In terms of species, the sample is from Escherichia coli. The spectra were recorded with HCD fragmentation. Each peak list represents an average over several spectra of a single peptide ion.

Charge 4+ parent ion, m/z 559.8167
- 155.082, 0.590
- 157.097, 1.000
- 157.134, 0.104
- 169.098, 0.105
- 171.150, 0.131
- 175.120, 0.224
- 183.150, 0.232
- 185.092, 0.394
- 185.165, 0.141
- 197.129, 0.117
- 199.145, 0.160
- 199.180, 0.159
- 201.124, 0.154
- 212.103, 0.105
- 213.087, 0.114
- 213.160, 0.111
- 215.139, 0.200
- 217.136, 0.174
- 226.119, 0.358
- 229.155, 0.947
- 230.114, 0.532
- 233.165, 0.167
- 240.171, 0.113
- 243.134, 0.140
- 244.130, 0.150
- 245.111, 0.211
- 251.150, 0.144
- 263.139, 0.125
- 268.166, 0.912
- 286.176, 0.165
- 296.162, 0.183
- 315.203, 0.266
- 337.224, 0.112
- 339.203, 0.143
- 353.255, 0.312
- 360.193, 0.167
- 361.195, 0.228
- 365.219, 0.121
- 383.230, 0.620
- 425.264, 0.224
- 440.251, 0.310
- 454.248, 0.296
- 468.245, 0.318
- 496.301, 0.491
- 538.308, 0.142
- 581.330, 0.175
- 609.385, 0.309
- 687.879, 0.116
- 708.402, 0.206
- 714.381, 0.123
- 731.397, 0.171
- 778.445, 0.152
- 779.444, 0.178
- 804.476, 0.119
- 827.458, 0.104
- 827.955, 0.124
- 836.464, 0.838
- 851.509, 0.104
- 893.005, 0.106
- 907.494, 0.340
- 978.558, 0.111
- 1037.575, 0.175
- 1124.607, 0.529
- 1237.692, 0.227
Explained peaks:
157.097 a2
268.166 internal-PGL
836.464 y15^2+
1124.607 y10
496.301 y4
185.092 b2
609.385 y5
1237.692 y11
175.120 y1
425.264 y3
1037.575 y9
731.397 y13^2+
827.955 y15-NH3^2+
365.219 internal-PPGL
687.879 y12^2+
893.005 y16^2+
851.509 y7
827.458 y15-H2O^2+
Rank 1: SPPGLIPLSHLSGEELLAHLR - 0.99
Formula: C101H166N28O29; Intensity explained: 38%; Bonds covered: 13 of 20; Order taken from the database: S1-P2, P3-L5, P7-L8, G13-E14, E15-L16, H19-L20